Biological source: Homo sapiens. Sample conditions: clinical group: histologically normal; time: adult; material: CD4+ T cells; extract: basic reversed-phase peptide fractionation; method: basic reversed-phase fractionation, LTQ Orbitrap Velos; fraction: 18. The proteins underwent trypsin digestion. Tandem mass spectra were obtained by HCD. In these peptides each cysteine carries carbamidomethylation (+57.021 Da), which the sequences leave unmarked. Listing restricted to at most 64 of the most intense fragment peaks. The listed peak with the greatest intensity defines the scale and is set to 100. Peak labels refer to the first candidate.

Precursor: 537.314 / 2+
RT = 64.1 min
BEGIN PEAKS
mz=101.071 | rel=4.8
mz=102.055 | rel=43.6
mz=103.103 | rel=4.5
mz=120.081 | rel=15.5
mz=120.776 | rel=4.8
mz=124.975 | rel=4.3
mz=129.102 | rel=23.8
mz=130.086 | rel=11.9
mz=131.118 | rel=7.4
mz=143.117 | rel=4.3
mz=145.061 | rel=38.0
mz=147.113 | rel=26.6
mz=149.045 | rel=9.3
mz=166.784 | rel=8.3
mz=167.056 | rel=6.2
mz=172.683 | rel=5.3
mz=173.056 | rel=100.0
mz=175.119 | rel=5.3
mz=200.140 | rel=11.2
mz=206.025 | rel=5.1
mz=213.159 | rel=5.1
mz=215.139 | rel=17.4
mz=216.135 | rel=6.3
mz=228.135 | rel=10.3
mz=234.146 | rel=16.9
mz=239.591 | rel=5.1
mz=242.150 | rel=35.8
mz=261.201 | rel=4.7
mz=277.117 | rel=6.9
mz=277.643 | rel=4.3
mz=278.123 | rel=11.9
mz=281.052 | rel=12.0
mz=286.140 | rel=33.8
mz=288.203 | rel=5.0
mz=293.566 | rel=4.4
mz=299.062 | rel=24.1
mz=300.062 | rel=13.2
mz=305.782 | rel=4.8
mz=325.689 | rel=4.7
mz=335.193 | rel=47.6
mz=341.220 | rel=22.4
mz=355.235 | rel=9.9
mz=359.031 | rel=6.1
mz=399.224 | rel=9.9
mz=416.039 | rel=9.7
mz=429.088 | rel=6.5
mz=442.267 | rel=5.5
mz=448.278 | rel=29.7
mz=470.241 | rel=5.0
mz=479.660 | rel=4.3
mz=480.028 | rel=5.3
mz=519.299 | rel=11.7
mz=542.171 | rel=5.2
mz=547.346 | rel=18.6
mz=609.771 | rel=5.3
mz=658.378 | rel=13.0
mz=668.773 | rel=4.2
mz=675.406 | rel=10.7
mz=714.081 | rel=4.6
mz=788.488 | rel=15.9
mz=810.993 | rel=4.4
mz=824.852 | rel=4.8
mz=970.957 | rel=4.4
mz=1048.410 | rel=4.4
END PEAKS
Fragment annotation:
147.11 → y(1) +K
234.15 → y(2) +S
335.19 → y(3) +T
448.28 → y(4) +I
547.35 → y(5) +V
675.41 → y(6) +Q
788.49 → y(7) +L
173.06 → b(1) +[+43.0058]-E
286.14 → b(2) +I
399.22 → b(3) +L
129.10 → y(1)-H2O
130.09 → y(1)-NH3
216.14 → y(2)-H2O
658.38 → y(6)-NH3
145.06 → a(1)
200.14 → internal-QV-CO
213.16 → internal-VI
215.14 → internal-IT
228.14 → internal-QV
242.15 → internal-LQ
341.22 → internal-LQV
355.24 → internal-ILQ
442.27 → internal-QVIT
101.07 → immonium Q
102.06 → immonium E
Best match: [+43.0058]-EILQVITSK
Confidence in the match: 0.99
Modified residues: carbamylation on the N-terminus; Formula: C47H84N12O16; Monoisotopic mass: 1072.6128 Da; Species: Homo sapiens